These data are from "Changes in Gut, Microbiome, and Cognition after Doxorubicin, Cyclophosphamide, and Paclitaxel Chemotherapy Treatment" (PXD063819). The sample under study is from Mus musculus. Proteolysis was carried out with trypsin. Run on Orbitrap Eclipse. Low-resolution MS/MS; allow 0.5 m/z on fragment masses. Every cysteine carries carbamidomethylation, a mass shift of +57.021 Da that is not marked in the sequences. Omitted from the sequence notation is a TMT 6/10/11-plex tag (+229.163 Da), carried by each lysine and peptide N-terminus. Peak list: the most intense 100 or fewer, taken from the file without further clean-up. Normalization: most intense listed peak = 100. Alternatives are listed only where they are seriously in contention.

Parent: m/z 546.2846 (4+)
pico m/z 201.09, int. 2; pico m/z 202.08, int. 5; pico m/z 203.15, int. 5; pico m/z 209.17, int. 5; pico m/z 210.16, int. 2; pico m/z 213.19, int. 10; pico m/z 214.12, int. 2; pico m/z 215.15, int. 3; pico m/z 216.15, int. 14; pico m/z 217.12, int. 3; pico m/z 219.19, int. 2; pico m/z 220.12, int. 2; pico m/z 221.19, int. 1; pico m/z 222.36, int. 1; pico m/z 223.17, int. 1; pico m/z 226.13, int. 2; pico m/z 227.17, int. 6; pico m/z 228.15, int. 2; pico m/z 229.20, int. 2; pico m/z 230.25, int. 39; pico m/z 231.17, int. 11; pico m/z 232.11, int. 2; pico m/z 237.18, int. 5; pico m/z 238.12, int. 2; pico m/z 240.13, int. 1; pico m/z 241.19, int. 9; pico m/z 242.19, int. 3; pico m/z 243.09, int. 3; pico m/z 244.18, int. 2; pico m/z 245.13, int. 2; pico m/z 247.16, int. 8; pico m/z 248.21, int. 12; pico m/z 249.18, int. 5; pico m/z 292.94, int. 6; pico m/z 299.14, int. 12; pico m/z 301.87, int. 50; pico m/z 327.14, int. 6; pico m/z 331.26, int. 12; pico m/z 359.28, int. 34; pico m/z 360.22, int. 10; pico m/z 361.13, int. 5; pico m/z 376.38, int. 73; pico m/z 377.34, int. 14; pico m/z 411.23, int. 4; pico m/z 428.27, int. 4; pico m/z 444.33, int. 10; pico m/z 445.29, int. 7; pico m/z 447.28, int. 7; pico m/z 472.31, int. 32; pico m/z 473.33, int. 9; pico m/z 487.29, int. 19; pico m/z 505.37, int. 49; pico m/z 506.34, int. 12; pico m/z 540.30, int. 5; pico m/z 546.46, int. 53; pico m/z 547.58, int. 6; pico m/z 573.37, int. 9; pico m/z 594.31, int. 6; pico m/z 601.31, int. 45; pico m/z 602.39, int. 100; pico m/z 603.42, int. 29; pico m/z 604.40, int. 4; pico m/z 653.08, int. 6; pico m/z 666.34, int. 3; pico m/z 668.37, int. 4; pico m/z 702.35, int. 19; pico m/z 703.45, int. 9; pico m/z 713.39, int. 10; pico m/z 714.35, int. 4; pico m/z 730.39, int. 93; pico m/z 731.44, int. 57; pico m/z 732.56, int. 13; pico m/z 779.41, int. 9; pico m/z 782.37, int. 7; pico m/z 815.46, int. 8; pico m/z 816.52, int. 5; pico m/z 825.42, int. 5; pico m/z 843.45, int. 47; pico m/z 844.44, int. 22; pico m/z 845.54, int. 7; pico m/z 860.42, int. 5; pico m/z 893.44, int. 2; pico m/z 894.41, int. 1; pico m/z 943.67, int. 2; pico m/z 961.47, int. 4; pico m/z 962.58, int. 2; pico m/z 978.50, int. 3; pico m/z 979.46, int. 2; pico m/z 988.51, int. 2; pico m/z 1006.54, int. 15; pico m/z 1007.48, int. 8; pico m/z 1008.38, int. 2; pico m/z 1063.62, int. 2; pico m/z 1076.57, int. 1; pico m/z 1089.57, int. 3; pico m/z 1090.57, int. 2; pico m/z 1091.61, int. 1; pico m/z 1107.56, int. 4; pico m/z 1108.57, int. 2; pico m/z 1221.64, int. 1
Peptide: EIEELYTNTEEPEK (0.99)
Modifications: only the fixed ones | Molecular formula: C90[13C]8H154N18[15N]2O35 | Precursor mass error: -0.1 ppm | Cleavages seen: 13 of 13 | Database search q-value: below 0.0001 | Taxon: Mus musculus | Neutral mass: 2181.109 Da
Assignments: y3++ = 301.87; a1+ = 331.26; b1+ = 359.28; b1+ iso1 = 360.22; y1+ = 376.38; y1+ iso1 = 377.34; a2+ = 444.33; b2+ = 472.31; b2+ iso1 = 473.33; y2-H2O+ = 487.29; y2+ = 505.37; y2+ iso1 = 506.34; a3+ = 573.37; b3+ = 601.31; y3+ = 602.39; y3+ iso1 = 603.42; a4+ = 702.35; y4-H2O+ = 713.39; b4+ = 730.39; y4+ = 731.44; y4+ iso1 = 732.56; a5+ = 815.46; b5-H2O+ = 825.42; b5+ = 843.45; b5+ iso1 = 844.44; y5+ = 860.42; y6+ = 961.47; y6+ iso1 = 962.58; a6+ = 978.50; b6+ = 1006.54; b6+ iso1 = 1007.48; b7-H2O+ = 1089.57; b7-H2O+ iso1 = 1090.57; b7+ = 1107.56; b7+ iso1 = 1108.57; b8+ = 1221.64